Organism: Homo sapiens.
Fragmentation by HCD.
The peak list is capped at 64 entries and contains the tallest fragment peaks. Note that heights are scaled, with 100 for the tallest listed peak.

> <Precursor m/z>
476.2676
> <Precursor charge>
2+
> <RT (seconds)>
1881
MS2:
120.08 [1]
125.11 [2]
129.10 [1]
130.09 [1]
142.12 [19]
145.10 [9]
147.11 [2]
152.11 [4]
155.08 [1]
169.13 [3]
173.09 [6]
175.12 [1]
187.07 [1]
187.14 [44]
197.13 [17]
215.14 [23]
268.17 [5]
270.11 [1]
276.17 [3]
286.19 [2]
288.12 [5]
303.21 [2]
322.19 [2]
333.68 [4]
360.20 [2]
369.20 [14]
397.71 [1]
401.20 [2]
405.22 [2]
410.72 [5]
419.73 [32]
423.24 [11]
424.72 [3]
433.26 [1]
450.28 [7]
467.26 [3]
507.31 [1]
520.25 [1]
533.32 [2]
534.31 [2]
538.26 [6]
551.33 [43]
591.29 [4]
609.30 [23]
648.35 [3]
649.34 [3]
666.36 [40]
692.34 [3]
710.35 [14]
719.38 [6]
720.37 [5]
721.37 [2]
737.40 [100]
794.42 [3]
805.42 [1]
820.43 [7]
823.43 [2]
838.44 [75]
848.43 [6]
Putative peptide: ITADTFRK, 99%
Mods: none | Explained intensity: 82% | Backbone bonds with an ion: 7 of 7 | Neutral mass: 950.521 Da | Order taken from the database: none
Marked peaks: 120.08 immonium F; 129.10 y1-H2O; 130.09 y1-NH3; 145.10 int TA-CO; 147.11 y1; 155.08 int TA-H2O; 173.09 int TA; 187.07 int AD; 187.14 a2; 197.13 b2-H2O; 215.14 b2; 268.17 b3-H2O; 270.11 int TAD-H2O; 276.17 y4++; 286.19 y2-NH3; 288.12 int TAD; 303.21 y2; 333.68 y5++; 360.20 y6-H2O++; 369.20 y6++; 401.20 b4; 405.22 int TFR; 410.72 y7-H2O++; 419.73 y7++; 433.26 y3-NH3; 450.28 y3; 467.26 precursor-H2O++; 520.25 int DTFR; 533.32 y4-H2O; 534.31 y4-NH3; 551.33 y4; 648.35 y5-H2O; 649.34 y5-NH3; 666.36 y5; 719.38 y6-H2O; 720.37 y6-NH3; 737.40 y6; 805.42 b7; 820.43 y7-H2O; 838.44 y7